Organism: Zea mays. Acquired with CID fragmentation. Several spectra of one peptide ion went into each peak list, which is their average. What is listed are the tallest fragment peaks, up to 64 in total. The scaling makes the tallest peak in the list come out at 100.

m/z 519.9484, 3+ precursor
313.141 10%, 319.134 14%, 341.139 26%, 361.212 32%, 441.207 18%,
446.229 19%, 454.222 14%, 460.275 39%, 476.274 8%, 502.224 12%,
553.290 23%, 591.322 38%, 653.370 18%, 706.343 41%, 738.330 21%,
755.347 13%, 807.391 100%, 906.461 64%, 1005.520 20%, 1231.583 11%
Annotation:
- y3, 361.212
- y4, 460.275
- y5, 591.322
- y6, 706.343
- y7, 807.391
- y8, 906.461
- y9, 1005.520
- b5, 553.290
- y11-NH3, 1231.583
- PDQ internal, 341.139
Best hit: LVPDQVVTDMVVSR
Confidence in the match: 99%
Also possible: none found
Modifications: none
Molecular formula: C67H116N18O22S
Bonds covered: 7 of 13
Stretches of unproven order: L1-Q5, V12-R14